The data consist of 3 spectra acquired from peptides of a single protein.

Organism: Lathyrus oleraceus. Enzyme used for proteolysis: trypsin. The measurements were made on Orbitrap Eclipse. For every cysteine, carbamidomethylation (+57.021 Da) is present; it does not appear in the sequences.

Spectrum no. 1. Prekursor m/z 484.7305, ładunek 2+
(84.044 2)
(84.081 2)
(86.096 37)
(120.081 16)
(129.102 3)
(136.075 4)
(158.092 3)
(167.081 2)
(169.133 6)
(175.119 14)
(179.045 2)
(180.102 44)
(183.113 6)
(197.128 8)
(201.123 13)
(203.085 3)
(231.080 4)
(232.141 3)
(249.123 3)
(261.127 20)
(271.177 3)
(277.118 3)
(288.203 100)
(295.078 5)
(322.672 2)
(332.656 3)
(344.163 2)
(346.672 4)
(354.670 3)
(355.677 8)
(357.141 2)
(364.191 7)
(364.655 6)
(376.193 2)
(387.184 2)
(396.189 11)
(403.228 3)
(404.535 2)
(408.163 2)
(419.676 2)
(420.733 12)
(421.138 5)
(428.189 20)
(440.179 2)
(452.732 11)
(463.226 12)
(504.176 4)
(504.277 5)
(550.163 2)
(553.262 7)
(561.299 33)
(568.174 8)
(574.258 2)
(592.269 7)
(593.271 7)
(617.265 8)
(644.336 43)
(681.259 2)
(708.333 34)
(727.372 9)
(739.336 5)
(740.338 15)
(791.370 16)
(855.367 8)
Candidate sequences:
  IM[Oxidation]M[Oxidation]GTDIR | 99%
Labelled peaks:
175.119: y1
288.203: y2
403.228: y3
504.277: y4
561.299: y5
708.333: y6
354.670: y6^2
855.367: y7
428.189: y7^2
261.127: b2
408.163: b3
681.259: b6
158.092: y1-NH3
271.177: y2-NH3
644.336: y6-CH4SO
322.672: y6-CH4SO^2
791.370: y7-CH4SO
396.189: y7-CH4SO^2
419.676: y7-NH3^2
197.128: b2-CH4SO
344.163: b3-CH4SO
452.732: prec-CH4SO^2
295.078: internal-M[Oxidation]M[Oxidation]
387.184: internal-GTDI
421.138: internal-M[Oxidation]GTD
86.096: imm(L/I)

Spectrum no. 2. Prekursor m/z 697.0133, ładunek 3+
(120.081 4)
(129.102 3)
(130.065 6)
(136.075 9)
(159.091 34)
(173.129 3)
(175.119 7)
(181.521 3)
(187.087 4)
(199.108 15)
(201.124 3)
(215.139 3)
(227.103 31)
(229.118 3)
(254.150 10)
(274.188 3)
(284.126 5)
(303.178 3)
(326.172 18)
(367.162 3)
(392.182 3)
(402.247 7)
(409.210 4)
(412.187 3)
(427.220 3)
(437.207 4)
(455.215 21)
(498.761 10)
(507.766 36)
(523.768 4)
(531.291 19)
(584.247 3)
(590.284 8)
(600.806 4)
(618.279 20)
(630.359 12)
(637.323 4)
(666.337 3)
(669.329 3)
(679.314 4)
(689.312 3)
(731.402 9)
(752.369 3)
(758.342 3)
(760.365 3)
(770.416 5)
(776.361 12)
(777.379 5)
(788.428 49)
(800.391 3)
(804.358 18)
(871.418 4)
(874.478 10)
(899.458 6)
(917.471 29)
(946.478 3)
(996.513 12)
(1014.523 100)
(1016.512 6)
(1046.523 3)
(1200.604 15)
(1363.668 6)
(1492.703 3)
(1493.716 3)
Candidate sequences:
  ASIPEVEYWPEGTVEQVR | 99%
Labelled peaks:
175.119: y1
274.188: y2
402.247: y3
531.291: y4
630.359: y5
731.402: y6
788.428: y7
917.471: y8
1014.523: y9
507.766: y9^2
1200.604: y10
600.806: y10^2
1363.668: y11
1492.703: y12
770.416: y7-H2O
899.458: y8-H2O
996.513: y9-H2O
498.761: y9-H2O^2
254.150: b3-H2O
871.418: b8-H2O
173.129: internal-SI-CO
199.108: internal-PE-CO
201.124: internal-SI
227.103: internal-PE
229.118: internal-EV
284.126: internal-PEG
326.172: internal-PEV
392.182: internal-VEY
427.220: internal-SIPE
455.215: internal-PEVE
618.279: internal-PEVEY
804.358: internal-PEVEYW
136.075: imm(Y)
159.091: imm(W)
1493.716: y12 M+1

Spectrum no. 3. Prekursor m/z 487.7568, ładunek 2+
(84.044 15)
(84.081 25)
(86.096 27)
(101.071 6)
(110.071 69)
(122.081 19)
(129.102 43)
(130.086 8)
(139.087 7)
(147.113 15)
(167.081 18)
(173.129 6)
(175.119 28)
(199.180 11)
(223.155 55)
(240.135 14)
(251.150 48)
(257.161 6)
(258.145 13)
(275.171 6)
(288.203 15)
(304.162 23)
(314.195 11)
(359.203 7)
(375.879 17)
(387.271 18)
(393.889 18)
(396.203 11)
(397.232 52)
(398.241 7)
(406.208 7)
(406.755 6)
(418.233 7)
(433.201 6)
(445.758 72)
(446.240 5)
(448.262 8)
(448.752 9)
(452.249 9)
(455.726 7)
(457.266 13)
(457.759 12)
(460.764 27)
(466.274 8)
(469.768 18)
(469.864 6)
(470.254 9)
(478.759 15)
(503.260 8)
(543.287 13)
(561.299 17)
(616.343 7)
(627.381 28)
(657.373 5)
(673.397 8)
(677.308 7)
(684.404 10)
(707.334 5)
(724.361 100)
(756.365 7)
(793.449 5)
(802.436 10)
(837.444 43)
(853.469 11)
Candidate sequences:
  HLYKEER | 99%
Labelled peaks:
175.119: y1
304.162: y2
433.201: y3
561.299: y4
724.361: y5
837.444: y6
251.150: b2
543.287: y4-H2O
707.334: y5-NH3
396.203: b3-H2O
223.155: a2
240.135: internal-KE-H2O
258.145: internal-KE
84.044: imm(E-H2O)
84.081: imm(K-NH3)
86.096: imm(L/I)
110.071: imm(H)

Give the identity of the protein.
Protein PLASTID TRANSCRIPTIONALLY ACTIVE 12 (KIW84_015143, A0A9D5H068, Pisum sativum).

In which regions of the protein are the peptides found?
ASIPEVEYWPEGTVEQVR (96-113), HLYKEER (279-285), IMMGTDIR (347-354).

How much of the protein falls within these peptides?
6% coverage, from 33 of 536 residues.